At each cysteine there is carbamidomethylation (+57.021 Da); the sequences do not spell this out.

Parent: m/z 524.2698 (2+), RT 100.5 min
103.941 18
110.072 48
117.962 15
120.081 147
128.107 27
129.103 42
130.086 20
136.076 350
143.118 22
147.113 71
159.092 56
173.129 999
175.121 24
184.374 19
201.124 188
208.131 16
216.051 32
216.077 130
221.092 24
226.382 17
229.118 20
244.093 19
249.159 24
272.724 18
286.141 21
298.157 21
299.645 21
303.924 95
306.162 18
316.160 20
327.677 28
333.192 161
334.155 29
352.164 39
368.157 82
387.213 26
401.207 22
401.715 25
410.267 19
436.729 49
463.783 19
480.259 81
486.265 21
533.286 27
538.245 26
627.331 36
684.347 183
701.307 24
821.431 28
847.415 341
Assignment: SLYGFFWK [0.99]
Elemental formula: C55H70N10O11
Calculated monoisotopic mass: 1046.5226 Da
Backbone bonds with an ion: 6 of 7
Species: Mus musculus
Observed mass: 1046.525 Da
Assigned peaks:
103.941 18 none
110.072 48 none
117.962 15 none
120.081 147 Imm-F
128.107 27 none
129.103 42 y1-18
130.086 20 y1-17
136.076 350 Imm-Y
143.118 22 none
147.113 71 y1
159.092 56 Imm-W
173.129 999 a2
175.121 24 none
184.374 19 none
201.124 188 b2
208.131 16 none
216.051 32 none
216.077 130 none
221.092 24 int(YG)
226.382 17 none
229.118 20 none
244.093 19 none
249.159 24 none
272.724 18 none
286.141 21 none
298.157 21 none
299.645 21 none
303.924 95 none
306.162 18 int(FW-28)
316.160 20 none
327.677 28 none
333.192 161 y2
334.155 29 int(FW)
352.164 39 int(GFF)
368.157 82 none
387.213 26 none
401.207 22 none
401.715 25 none
410.267 19 none
436.729 49 none
463.783 19 none
480.259 81 y3
486.265 21 none
533.286 27 none
538.245 26 int(GFFW)
627.331 36 y4
684.347 183 y5
701.307 24 none
821.431 28 none
847.415 341 y6

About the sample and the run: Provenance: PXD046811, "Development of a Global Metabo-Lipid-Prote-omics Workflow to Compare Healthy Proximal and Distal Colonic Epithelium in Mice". Biological source: Mus musculus. Experimental condition: genotype: wild type; health: healthy. Enzyme: trypsin. The fragmentation method was HCD, and the measurements were made on Q Exactive HF-X.